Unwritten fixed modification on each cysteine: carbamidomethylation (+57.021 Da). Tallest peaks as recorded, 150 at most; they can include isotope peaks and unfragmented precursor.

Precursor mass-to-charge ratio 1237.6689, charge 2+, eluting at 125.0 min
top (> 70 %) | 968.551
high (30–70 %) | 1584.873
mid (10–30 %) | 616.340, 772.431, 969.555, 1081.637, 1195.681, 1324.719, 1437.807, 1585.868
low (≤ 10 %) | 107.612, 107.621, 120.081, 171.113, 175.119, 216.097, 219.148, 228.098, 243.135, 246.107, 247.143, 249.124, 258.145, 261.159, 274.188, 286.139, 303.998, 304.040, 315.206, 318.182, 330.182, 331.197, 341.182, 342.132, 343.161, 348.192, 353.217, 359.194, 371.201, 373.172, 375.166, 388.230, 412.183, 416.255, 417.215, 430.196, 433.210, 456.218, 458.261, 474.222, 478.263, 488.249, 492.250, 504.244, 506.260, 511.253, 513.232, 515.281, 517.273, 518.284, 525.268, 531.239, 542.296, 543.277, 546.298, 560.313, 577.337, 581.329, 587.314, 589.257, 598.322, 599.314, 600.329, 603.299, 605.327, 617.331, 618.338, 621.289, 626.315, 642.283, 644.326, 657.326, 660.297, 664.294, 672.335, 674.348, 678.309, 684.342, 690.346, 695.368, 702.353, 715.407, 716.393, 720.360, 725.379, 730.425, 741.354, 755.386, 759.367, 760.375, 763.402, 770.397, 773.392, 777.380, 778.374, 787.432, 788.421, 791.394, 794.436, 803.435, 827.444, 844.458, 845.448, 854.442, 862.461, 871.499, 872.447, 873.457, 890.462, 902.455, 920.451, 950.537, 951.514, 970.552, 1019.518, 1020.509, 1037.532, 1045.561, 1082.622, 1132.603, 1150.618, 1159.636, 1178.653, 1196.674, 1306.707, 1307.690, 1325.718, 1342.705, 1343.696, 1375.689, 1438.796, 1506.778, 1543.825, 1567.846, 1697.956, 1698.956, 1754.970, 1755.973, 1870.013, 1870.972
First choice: VFTSGLDGIFLENIPVGVVENVR, 99%
Modifications: none | Elemental formula: C113H180N28O34 | Explained intensity: 74% | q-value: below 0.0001 | Protein: Cell shape-determining protein MreC (mreC, A0AAI8QI66) | Neutral mass: 2473.323 Da | Order taken from the database: V1-F2, S4-G5
Matched peaks: 120.081 immonium F, 171.113 int(GL), 175.119 y1+, 219.148 a2+, 228.098 int(TSG-H2O), 243.135 int(LE), 246.107 int(TSG), 247.143 b2+, 249.124 int(FT), 258.145 int(SGL), 261.159 int(IF), 274.188 y2+, 286.139 int(GLD), 318.182 int(GIF), 330.182 b3-H2O+, 343.161 int(VEN), 348.192 b3+, 353.217 int(PVGV), 359.194 int(TSGL), 371.201 y3-NH3+, 373.172 int(SGLD), 388.230 y3+, 417.215 b4-H2O+, 433.210 int(DGIF), 492.250 b5+, 504.244 int(FLEN), 517.273 y4+, 577.337 a6+, 581.329 int(PVGVVE), 587.314 b6-H2O+, 599.314 y5-NH3+, 605.327 b6+, 616.340 y5+, 702.353 b7-H2O+, 715.407 y6+, 720.360 b7+, 759.367 b8-H2O+, 760.375 b8-H2O+ iso1, 772.431 y7+, 777.380 b8+, 862.461 a9+, 871.499 y8+, 872.447 b9-H2O+, 873.457 b9-H2O+ iso1, 890.462 b9+, 950.537 y9-H2O+, 968.551 y9+, 969.555 y9+ iso1, 970.552 y9+ iso2, 1019.518 b10-H2O+, 1037.532 b10+, 1081.637 y10+, 1132.603 b11-H2O+, 1150.618 b11+, 1178.653 y11-NH3+, 1195.681 y11+, 1306.707 y12-H2O+, 1307.690 y12-NH3+, 1324.719 y12+, 1325.718 y12+ iso1, 1375.689 b13-H2O+, 1437.807 y13+, 1506.778 b14+, 1567.846 y14-NH3+, 1584.873 y14+, 1585.868 y14+ iso1, 1697.956 y15+, 1698.956 y15+ iso1, 1754.970 y16+, 1755.973 y16+ iso1, 1870.013 y17+

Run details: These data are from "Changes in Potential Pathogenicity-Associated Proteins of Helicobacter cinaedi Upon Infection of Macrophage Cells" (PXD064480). The sample under study is from Helicobacter cinaedi CCUG 18818 = ATCC BAA-847. Sample conditions: strain: ATCC BAA-847. For digestion, trypsin was used. Measured on Q Exactive HF.